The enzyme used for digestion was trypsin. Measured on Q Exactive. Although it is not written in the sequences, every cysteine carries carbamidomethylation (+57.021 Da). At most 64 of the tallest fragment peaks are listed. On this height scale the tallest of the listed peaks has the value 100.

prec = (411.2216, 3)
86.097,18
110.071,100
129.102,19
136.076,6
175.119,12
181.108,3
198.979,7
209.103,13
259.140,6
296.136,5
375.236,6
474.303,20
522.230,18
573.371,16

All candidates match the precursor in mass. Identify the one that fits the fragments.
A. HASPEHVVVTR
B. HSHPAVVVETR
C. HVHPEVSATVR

HASPEHVVVTR, choice A.

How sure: 99%
Matched peaks:
Imm-H	110.071
y(1)	175.119
a(2)	181.108
b(2)	209.103
y(2)-NH3	259.140
b(3)	296.136
y(3)	375.236
y(4)	474.303
b(5)	522.230
y(5)	573.371